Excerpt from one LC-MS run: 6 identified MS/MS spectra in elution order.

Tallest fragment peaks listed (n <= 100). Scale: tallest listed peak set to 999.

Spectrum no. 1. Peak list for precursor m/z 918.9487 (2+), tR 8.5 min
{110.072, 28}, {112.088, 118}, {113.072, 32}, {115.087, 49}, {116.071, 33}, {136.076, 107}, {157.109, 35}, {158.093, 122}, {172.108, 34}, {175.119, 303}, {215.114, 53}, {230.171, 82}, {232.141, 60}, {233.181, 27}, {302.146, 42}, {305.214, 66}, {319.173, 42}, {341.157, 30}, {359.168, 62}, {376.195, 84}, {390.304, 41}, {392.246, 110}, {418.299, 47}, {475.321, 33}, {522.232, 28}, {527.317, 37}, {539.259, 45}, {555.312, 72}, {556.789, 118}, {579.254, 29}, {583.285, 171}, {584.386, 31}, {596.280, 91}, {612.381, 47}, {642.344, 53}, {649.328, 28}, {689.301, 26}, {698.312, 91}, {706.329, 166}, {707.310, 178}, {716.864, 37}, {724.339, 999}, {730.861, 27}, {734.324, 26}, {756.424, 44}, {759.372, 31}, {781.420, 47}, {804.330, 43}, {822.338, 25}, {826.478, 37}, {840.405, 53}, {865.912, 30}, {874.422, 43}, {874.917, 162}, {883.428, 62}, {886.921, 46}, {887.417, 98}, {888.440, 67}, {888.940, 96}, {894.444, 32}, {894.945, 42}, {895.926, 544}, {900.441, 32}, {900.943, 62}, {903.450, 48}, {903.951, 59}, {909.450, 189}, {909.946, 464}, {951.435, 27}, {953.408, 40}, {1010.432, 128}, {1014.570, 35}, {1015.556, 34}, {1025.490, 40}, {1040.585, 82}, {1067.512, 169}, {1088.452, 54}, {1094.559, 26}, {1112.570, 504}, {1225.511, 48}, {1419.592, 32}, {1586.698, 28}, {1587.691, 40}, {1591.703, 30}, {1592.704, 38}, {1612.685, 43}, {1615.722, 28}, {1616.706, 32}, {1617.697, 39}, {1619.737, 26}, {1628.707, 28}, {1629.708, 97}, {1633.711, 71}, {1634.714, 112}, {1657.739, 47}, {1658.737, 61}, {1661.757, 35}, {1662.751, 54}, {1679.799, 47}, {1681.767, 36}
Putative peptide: (+304.21)-IGHHSTSDDSSAYR
P(correct): 0.99
Competing matches: none
Molecular formula: C70[13C]7H118N22[15N]2O28; Calculated mass: 1835.8723 Da
Identified fragments:
H immonium: 110.07
R-NH3 immonium: 112.09
Y immonium: 136.08
y1-H2O: 157.11
y1-NH3: 158.09
y1: 175.12
cleaved tag: 305.21
a1: 390.30
b1: 418.30
b2: 475.32
y5: 583.29
a3: 584.39
b3: 612.38
y6: 698.31
p-H2O++: 909.95
y10: 1088.45
y11: 1225.51
y13: 1419.59

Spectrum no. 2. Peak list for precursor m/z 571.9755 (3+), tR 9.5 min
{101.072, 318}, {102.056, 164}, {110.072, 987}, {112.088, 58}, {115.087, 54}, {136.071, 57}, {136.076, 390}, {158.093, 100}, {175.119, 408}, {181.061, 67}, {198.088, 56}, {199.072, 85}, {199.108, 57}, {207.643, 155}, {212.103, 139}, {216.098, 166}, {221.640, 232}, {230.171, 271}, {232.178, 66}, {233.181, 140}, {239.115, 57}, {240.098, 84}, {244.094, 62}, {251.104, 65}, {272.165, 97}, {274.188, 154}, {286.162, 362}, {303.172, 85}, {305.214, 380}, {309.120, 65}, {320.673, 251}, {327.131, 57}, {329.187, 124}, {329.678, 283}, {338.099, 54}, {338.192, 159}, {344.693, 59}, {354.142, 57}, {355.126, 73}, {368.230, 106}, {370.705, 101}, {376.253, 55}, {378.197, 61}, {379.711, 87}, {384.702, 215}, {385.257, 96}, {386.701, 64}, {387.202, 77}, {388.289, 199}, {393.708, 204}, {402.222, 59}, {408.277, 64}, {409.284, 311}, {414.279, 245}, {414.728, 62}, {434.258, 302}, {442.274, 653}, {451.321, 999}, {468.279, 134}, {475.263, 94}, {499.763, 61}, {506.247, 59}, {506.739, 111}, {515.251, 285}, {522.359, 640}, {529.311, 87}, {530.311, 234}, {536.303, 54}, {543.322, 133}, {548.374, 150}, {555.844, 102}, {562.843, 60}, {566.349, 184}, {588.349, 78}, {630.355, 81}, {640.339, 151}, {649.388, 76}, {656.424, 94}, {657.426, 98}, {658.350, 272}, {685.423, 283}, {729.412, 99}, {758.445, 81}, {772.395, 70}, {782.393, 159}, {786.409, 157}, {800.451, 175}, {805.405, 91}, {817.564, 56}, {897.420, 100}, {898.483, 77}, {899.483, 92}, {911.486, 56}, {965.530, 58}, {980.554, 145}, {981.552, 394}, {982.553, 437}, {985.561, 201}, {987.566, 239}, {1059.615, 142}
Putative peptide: (+304.21)-HESQQDYAK(+304.21)
P(correct): 0.99
Competing matches: none
Molecular formula: C62[13C]14H118N16[15N]4O24; Calculated mass: 1712.8979 Da
Identified fragments:
Q immonium: 101.07
E immonium: 102.06
H immonium: 110.07
Y immonium: 136.08
int SQ-H2O: 198.09
int SQ: 216.10
b1++: 221.64
int QD: 244.09
b2++: 286.16
cleaved tag: 305.21
b3-H2O++: 320.67
b3++: 329.68
b4-H2O++: 384.70
b4++: 393.71
a1: 414.28
b1: 442.27
y1: 451.32
b6-H2O++: 506.25
b6-NH3++: 506.74
b6++: 515.25
y2: 522.36
a2: 543.32
a3: 630.36
b3-H2O: 640.34
b3: 658.35
y3: 685.42
b4: 786.41
y4: 800.45
y5-NH3: 911.49

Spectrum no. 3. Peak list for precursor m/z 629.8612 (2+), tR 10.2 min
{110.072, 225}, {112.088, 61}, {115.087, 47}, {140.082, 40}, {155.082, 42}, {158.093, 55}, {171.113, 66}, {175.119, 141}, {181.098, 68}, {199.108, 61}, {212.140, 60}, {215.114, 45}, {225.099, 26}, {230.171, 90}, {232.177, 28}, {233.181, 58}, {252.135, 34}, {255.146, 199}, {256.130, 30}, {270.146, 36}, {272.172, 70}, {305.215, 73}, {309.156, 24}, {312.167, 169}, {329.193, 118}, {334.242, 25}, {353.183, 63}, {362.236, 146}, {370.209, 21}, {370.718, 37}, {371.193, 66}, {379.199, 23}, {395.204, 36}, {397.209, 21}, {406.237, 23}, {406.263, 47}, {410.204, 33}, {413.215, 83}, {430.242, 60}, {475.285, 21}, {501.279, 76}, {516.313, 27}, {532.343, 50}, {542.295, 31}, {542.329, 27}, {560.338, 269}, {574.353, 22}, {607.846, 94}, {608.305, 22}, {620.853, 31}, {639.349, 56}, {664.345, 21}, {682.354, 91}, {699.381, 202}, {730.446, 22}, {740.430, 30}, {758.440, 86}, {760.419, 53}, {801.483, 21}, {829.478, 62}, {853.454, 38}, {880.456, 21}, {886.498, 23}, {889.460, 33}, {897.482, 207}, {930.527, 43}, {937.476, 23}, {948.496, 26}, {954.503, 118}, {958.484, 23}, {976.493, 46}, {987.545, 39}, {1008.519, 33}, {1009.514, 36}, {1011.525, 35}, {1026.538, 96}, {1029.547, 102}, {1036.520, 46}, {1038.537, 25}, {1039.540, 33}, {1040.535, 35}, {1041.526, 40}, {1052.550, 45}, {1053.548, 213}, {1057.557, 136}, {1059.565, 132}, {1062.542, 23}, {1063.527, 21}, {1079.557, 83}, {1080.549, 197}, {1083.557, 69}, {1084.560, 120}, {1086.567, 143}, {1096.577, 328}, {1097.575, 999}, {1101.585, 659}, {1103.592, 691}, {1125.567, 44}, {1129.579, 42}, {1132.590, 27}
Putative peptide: (+304.21)-GPTPTATGPR
P(correct): 0.99
Competing matches: none
Molecular formula: C48[13C]7H92N14[15N]2O17; Calculated mass: 1257.7002 Da
Identified fragments:
R-NH3 immonium: 112.09
y1-NH3: 158.09
y1: 175.12
int PTA-H2O: 252.14
y2-NH3: 255.15
int TGP: 256.13
int PTA: 270.15
y2: 272.17
cleaved tag: 305.22
y3-NH3: 312.17
y3: 329.19
a1: 334.24
b1: 362.24
int TPTA: 371.19
int PTPT: 397.21
y4-NH3: 413.22
y4: 430.24
y5: 501.28
a3: 532.34
b3-H2O: 542.33
b3: 560.34
p-H2O++: 620.85
y7-NH3: 682.35
y7: 699.38
a5: 730.45
b5-H2O: 740.43
b5: 758.44
a6: 801.48
b6: 829.48
y9-NH3: 880.46
y9: 897.48
b7: 930.53
b8: 987.55

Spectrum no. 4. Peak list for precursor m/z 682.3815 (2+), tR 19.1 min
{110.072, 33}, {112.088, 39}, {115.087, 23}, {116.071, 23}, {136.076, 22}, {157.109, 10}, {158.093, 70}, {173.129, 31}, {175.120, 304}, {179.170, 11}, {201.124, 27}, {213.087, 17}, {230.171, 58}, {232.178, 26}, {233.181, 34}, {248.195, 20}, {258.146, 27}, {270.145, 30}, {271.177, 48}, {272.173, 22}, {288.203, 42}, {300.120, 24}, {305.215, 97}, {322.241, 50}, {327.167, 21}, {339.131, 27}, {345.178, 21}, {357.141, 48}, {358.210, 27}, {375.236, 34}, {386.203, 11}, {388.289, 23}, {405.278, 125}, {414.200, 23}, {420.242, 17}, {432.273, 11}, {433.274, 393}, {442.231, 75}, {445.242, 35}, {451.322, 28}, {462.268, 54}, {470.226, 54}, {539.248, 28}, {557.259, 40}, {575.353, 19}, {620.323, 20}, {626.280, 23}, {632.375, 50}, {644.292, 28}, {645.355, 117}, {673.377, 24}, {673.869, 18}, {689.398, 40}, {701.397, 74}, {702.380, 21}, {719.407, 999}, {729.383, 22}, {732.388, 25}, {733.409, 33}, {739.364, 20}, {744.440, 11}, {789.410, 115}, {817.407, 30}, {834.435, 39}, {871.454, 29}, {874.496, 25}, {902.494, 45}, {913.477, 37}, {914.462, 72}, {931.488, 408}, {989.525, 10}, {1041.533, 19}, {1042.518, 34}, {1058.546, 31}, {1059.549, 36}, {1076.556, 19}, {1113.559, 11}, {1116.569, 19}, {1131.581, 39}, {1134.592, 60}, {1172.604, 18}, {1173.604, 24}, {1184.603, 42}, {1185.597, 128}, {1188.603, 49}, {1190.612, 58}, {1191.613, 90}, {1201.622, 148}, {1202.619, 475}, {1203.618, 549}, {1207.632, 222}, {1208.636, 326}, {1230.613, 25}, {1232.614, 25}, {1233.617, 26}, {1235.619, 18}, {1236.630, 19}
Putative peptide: (+304.21)-QPDSGISSIR
P(correct): 0.99
Competing matches: none
Molecular formula: C51[13C]7H99N15[15N]2O20; Calculated mass: 1362.7428 Da
Identified fragments:
R-NH3 immonium: 112.09
y1-H2O: 157.11
y1-NH3: 158.09
int IS-CO: 173.13
y1: 175.12
int IS: 201.12
int PD: 213.09
int SGI: 258.15
y2-NH3: 271.18
y2: 288.20
int PDS: 300.12
cleaved tag: 305.22
int SGIS: 345.18
int PDSG: 357.14
y3-NH3: 358.21
y3: 375.24
a1: 405.28
b1: 433.27
y4-NH3: 445.24
y4: 462.27
int PDSGI: 470.23
int PDSGIS: 557.26
y5: 575.35
y6: 632.38
b3: 645.36
p-H2O++: 673.38
p-NH3++: 673.87
y7-H2O: 701.40
y7-NH3: 702.38
y7: 719.41
b4: 732.39
b5: 789.41
y8-NH3: 817.41
y8: 834.44
a6: 874.50
b6: 902.49
y9-H2O: 913.48
y9-NH3: 914.46
y9: 931.49
b7: 989.53
b8-H2O: 1058.55
b8-H2O iso1: 1059.55
b8: 1076.56

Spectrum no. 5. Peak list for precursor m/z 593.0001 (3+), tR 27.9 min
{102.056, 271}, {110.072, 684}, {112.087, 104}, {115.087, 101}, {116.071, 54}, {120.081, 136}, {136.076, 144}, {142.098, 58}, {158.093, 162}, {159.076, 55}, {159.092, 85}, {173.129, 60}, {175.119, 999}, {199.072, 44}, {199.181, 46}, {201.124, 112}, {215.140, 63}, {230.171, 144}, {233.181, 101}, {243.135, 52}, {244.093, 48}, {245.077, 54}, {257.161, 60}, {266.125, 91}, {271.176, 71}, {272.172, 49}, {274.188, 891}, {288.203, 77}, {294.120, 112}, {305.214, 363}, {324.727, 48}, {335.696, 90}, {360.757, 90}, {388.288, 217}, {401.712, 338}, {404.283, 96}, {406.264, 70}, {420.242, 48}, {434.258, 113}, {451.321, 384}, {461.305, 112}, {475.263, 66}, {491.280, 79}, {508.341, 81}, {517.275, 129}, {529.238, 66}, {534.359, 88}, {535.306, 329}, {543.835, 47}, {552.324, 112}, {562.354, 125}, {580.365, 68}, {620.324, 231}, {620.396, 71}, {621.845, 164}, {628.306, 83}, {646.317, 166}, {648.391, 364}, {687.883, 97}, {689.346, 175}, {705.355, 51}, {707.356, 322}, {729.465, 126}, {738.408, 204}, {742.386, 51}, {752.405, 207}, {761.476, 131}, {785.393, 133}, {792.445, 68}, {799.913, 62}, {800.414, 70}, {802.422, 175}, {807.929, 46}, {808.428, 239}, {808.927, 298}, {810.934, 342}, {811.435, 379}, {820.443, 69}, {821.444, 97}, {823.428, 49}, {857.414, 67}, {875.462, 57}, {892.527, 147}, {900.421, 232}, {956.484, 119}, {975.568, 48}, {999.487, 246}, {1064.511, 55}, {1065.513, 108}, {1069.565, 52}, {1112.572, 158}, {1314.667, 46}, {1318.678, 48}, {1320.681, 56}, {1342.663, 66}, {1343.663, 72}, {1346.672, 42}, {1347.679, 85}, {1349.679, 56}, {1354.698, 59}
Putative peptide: (+304.21)-TELLVDRENEVR
P(correct): 0.99
Competing matches: none
Molecular formula: C69[13C]7H130N20[15N]2O26; Calculated mass: 1775.9702 Da
Identified fragments:
E immonium: 102.06
R-NH3 immonium: 112.09
y1-NH3: 158.09
y1: 175.12
y2-NH3: 257.16
y2: 274.19
cleaved tag: 305.21
y6++: 401.71
b1: 406.26
y4: 517.28
int RENE: 529.24
b2: 535.31
a3: 620.40
y10++: 621.85
y5-H2O: 628.31
y5: 646.32
b3: 648.39
b9++: 687.88
b10++: 752.41
b4: 761.48
y6-NH3: 785.39
y6: 802.42
y7-NH3: 900.42
b6: 975.57
y8-NH3: 999.49
y9-NH3: 1112.57
y11-NH3: 1354.70

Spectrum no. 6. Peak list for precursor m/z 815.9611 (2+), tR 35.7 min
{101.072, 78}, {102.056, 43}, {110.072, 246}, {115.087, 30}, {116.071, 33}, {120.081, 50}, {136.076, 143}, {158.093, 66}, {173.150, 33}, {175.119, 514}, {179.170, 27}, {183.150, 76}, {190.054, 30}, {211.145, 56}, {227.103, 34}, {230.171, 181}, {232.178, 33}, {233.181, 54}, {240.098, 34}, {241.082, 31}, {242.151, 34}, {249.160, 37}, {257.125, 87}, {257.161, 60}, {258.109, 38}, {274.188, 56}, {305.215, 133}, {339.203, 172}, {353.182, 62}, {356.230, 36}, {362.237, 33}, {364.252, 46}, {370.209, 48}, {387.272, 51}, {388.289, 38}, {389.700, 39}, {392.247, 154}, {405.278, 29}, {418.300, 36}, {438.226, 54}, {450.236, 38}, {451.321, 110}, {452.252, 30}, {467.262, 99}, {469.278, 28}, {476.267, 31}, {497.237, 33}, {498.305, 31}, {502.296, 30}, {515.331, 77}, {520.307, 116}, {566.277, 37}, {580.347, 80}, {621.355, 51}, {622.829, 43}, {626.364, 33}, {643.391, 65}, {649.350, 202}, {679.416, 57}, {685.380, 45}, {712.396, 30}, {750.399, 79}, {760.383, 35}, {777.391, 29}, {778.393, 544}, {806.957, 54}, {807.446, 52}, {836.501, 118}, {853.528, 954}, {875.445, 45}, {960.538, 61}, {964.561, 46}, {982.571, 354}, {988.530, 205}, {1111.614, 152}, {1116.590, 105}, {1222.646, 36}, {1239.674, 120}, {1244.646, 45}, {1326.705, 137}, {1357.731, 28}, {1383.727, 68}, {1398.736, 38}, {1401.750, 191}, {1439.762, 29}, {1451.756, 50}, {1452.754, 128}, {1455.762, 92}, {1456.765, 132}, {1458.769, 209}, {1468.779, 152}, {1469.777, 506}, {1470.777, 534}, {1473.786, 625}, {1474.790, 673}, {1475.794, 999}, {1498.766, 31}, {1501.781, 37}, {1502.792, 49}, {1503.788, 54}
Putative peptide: (+304.21)-SQEEPIQQLVR
P(correct): 0.99
Competing matches: none
Molecular formula: C64[13C]7H120N18[15N]2O23; Calculated mass: 1629.9011 Da
Identified fragments:
Q immonium: 101.07
E immonium: 102.06
y1-NH3: 158.09
y1: 175.12
y2-NH3: 257.16
y2: 274.19
cleaved tag: 305.22
int PIQ: 339.20
a1: 364.25
int IQQ: 370.21
y3: 387.27
b1: 392.25
int PIQQ: 467.26
int QQLV: 469.28
y4-NH3: 498.31
b2-H2O: 502.30
y4: 515.33
b2: 520.31
int PIQQL: 580.35
a3: 621.36
y5-NH3: 626.36
y5: 643.39
b3: 649.35
int PIQQLV: 679.42
a4: 750.40
b4-H2O: 760.38
b4: 778.39
p-H2O++: 806.96
p-NH3++: 807.45
y7-NH3: 836.50
y7: 853.53
b5: 875.45
a6: 960.54
y8-H2O: 964.56
y8: 982.57
b6: 988.53
y9: 1111.61
b7: 1116.59
y10-NH3: 1222.65
y10: 1239.67
b8: 1244.65
b9: 1357.73
b10-NH3: 1439.76

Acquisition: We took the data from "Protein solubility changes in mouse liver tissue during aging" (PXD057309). The origin of the sample is Mus musculus. The study examines how protein solubility changes in mouse liver with age, profiling soluble and insoluble (insolubilome) protein fractions. Liver tissue fractions from mice of different ages were TMT 18-plex labelled, pooled and fractionated, so each run holds all conditions. Sample details: run type: fraction series; material: liver; fraction: 22. Enzyme used for proteolysis: trypsin. Instrument and fragmentation method: Orbitrap Exploris 480, HCD.